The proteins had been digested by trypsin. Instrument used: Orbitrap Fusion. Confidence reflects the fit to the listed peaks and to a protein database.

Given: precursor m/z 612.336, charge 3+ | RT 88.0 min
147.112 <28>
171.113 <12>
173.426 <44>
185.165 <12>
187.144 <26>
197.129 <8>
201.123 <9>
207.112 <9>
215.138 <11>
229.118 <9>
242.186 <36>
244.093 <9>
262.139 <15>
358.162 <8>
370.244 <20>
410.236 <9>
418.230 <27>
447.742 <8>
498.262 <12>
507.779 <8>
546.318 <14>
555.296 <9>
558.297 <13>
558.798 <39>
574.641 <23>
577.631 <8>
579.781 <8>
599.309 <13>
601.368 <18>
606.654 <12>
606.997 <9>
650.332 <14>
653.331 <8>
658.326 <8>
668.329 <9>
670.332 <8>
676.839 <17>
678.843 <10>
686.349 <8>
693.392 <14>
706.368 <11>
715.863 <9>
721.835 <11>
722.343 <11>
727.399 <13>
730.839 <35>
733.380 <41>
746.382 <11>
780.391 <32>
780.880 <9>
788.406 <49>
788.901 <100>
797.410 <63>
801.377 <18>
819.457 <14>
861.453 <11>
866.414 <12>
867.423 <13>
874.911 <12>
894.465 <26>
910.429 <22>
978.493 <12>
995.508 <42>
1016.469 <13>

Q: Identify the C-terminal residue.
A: It is lysine (K).

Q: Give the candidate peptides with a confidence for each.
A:
* LKQLEDITNSFKGVDK 0.99

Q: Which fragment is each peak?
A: y1 (147.112); internal IT-CO (187.144); internal IT-H2O (197.129); internal DI-CO (201.123); internal IT (215.138); internal DI (229.118); b2 (242.186); y2 (262.139); internal LED (358.162); b3 (370.244); y4 (418.230); y8++ (447.742); y9++ (498.262); y5 (546.318); y15+++ (574.641); p-NH3+++ (606.654); y12-NH3++ (668.329); y12++ (676.839); y6 (693.392); b6 (727.399); y13++ (733.380); y14-H2O++ (788.406); y14-NH3++ (788.901); y14++ (797.410); y15++ (861.453); y8 (894.465); y9-NH3 (978.493); y9 (995.508)